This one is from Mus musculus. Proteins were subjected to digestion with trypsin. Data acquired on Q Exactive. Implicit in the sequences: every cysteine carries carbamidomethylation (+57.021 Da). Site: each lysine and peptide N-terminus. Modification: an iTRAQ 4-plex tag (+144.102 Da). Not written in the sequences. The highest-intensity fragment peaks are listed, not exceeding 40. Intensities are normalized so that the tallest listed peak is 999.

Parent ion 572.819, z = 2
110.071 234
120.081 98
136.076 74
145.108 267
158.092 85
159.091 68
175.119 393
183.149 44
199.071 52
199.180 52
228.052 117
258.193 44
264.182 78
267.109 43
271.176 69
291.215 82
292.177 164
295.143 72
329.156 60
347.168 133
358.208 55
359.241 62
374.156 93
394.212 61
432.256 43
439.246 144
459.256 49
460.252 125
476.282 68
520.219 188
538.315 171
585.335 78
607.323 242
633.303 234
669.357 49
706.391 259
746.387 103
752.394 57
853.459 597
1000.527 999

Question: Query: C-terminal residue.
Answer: Arginine (R)

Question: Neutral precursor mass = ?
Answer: Applying (m/z − 1.00728) × 2 yields 1143.623 Da.

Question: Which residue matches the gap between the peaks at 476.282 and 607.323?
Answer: Spacing 131.041 -> methionine (M), residue mass 131.040.

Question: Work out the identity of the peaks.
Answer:
Imm-F 120.081
intact tag 145.108
y1-NH3 158.092
y1 175.119
a1 264.182
y2-NH3 271.176
b1 292.177
y3-NH3 358.208
b2 439.246
y4-NH3 459.256
y4 476.282
b3 538.315
y5 607.323
b4 669.357
y6 706.391
b5-H2O 752.394
y7 853.459

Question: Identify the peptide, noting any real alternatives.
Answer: FFVMTSLR
Probability correct: 99%
Runners-up: none found

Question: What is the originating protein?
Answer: Tricarboxylate transport protein, mitochondrial (Slc25a1, Q8JZU2), residues 199 to 206.